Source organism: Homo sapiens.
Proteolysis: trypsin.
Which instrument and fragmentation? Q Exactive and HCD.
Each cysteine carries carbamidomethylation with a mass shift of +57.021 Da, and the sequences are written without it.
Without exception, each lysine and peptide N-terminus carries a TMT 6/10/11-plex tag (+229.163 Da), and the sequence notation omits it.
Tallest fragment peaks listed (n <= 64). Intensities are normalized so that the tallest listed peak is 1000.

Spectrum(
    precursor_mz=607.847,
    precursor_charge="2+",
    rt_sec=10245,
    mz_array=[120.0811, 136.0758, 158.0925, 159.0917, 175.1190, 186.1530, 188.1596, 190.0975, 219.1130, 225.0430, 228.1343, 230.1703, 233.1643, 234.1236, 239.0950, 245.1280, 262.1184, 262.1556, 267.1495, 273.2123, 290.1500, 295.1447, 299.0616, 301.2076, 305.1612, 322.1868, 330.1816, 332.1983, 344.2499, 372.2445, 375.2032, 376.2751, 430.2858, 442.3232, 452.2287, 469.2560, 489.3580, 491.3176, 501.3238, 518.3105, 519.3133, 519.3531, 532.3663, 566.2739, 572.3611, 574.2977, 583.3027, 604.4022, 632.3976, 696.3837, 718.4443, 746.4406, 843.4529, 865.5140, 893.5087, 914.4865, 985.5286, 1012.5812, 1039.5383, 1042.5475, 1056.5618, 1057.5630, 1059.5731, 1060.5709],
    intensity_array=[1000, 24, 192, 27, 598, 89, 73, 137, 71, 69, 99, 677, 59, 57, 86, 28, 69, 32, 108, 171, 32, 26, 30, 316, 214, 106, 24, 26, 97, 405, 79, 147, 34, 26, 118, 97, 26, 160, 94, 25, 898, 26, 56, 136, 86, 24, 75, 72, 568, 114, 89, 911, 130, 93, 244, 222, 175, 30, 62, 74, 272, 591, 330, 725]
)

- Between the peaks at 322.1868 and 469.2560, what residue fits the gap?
  The residue mass of phenylalanine (F) is 147.0684, which matches the gap of 147.0692.

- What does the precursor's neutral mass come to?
  Multiplying (m/z − 1.00728) by 2 gives a neutral mass of 1213.679 Da.

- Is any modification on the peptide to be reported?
  Nope.

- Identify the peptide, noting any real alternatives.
  #1 AAFLNFFR	very strong

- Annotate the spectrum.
  175.1190 = y1, 322.1868 = y2, 469.2560 = y3, 583.3027 = y4, 696.3837 = y5, 843.4529 = y6, 914.4865 = y7, 301.2076 = b1, 372.2445 = b2, 519.3133 = b3, 632.3976 = b4, 746.4406 = b5, 893.5087 = b6, 158.0925 = y1-NH3, 305.1612 = y2-NH3, 452.2287 = y3-NH3, 566.2739 = y4-NH3, 273.2123 = a1, 344.2499 = a2, 491.3176 = a3, 604.4022 = a4, 718.4443 = a5, 865.5140 = a6, 219.1130 = internal AF, 228.1343 = internal LN, 234.1236 = internal NF-CO, 262.1184 = internal NF, 267.1495 = internal FF-CO, 295.1447 = internal FF, 332.1983 = internal AFL, 375.2032 = internal FLN, 120.0811 = F immonium, 230.1703 = whole tag